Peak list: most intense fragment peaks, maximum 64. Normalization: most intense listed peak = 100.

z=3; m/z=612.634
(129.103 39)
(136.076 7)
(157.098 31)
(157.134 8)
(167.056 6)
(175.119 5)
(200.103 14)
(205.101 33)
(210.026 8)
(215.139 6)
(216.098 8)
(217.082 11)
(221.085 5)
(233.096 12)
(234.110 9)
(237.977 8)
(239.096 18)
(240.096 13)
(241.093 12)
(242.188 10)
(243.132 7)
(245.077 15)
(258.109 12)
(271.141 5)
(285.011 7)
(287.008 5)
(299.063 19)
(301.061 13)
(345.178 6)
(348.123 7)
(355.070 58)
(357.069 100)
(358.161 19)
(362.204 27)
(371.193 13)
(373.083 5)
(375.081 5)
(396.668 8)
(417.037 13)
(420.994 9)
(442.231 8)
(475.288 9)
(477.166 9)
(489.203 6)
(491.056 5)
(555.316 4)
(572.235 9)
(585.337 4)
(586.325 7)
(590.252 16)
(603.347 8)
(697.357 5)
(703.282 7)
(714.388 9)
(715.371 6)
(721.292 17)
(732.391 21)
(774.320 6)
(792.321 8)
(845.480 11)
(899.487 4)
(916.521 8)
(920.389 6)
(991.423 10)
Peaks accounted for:
* 234.110 = y2 +NT
* 362.204 = y3 +K
* 475.288 = y4 +I
* 603.347 = y5 +Q
* 732.391 = y6 +E
* 845.480 = y7 +I
* 916.521 = y8 +A
* 233.096 = b2 +TM
* 348.123 = b3 +D
* 477.166 = b4 +E
* 590.252 = b5 +L
* 721.292 = b6 +M
* 792.321 = b7 +A
* 920.389 = b8 +Q
* 991.423 = b9 +A
* 216.098 = y2-H2O
* 217.082 = y2-NH3
* 345.178 = y3-NH3
* 585.337 = y5-H2O
* 586.325 = y5-NH3
* 715.371 = y6-NH3
* 899.487 = y8-NH3
* 572.235 = b5-H2O
* 703.282 = b6-H2O
* 774.320 = b7-H2O
* 205.101 = a2
* 271.141 = int AQA
* 358.161 = int DEL
* 371.193 = int IEQ
* 442.231 = int QAIE
* 489.203 = int MDEL
Top hit: TMDELMAQAIEQIKNT
Confidence: 0.99
Other contenders: nothing close
Mods: none | Elemental formula: C76H130N20O28S2 | Calculated monoisotopic mass: 1834.8805 Da | Explained intensity: 40% | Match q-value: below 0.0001 | Observed mass: 1834.880 Da | Stretches of unproven order: T1-M2, N15-T16

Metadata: Protein cleavage by trypsin. Tandem mass spectra were obtained on Q Exactive.